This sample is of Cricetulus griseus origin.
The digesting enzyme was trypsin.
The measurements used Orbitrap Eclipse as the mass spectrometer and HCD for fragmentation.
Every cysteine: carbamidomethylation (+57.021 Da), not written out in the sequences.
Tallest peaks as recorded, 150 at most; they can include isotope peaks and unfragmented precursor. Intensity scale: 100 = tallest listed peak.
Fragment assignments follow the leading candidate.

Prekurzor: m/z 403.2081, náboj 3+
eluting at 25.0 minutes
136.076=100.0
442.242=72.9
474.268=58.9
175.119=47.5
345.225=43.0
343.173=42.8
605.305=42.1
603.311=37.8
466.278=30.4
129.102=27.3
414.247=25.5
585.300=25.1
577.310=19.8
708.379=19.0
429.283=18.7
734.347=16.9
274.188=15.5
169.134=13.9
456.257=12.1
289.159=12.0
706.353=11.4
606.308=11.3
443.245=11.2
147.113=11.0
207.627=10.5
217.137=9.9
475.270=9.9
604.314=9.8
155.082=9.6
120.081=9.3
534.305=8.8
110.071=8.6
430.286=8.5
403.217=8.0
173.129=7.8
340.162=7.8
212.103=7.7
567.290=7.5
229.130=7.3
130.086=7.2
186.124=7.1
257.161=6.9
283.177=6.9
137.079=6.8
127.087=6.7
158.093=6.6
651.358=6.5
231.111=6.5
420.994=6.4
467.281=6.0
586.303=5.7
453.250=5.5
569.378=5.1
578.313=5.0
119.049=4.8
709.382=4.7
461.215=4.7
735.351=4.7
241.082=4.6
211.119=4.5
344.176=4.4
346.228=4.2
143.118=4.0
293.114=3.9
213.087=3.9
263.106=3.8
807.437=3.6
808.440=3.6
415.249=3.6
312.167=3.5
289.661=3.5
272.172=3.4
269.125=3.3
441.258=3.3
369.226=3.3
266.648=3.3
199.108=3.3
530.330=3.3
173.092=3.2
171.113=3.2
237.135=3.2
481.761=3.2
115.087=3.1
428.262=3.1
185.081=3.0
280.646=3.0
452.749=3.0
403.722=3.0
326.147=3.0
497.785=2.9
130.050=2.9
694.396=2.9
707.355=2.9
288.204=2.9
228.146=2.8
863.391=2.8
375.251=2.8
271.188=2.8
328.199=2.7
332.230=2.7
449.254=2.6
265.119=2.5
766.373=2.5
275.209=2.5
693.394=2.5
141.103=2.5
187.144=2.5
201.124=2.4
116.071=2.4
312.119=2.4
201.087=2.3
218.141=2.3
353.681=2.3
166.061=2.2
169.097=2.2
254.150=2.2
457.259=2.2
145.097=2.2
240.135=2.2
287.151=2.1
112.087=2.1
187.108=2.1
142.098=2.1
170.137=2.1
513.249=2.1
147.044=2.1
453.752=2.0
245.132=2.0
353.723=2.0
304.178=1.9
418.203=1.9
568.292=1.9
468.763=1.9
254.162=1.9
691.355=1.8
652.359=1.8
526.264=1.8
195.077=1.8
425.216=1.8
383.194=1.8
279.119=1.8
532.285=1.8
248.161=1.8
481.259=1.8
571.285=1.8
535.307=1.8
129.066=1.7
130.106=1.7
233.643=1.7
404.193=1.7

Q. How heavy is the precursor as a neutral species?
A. By the relation M = (m/z − 1.00728) × 3, M is 1206.602 Da.

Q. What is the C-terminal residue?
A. Arginine (R).

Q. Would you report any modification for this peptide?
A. No modification to report.

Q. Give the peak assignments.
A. 175.12 y1 | 274.19 y2 | 345.23 y3 | 474.27 y4 | 603.31 y5 | 766.37 y6 | 228.15 b2 | 343.17 b3 | 442.24 b4 | 605.31 b5 | 734.35 b6 | 863.39 b7 | 158.09 y1-NH3 | 257.16 y2-NH3 | 328.20 y3-NH3 | 456.26 y4-H2O | 585.30 y5-H2O | 211.12 b2-NH3 | 326.15 b3-NH3 | 425.22 b4-NH3 | 414.25 a4 | 577.31 a5 | 706.35 a6 | 143.12 int AV-CO | 171.11 int AV | 173.09 int EA-CO | 201.09 int EA | 265.12 int YE-CO | 293.11 int YE | 112.09 imm. R-NH3 | 136.08 imm. Y | 137.08 imm. Y isotope | 344.18 b3 isotope | 346.23 y3 isotope | 415.25 a4 isotope | 443.25 b4 isotope | 457.26 y4-H2O isotope | 475.27 y4 isotope | 578.31 a5 isotope | 586.30 y5-H2O isotope | 604.31 y5 isotope | 606.31 b5 isotope | 707.36 a6 isotope | 735.35 b6 isotope

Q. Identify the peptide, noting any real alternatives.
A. ARDVYEEAVR (confident, 99%)
Probable co-eluting peptide: IMGPNYTPGKK, 3+, precursor 402.55. Ions: 147.11 y1 | 245.13 b2 | 275.21 y2 | 332.23 y3 | 429.28 y4 | 513.25 b5 | 530.33 y5 | 693.39 y6 | 807.44 y7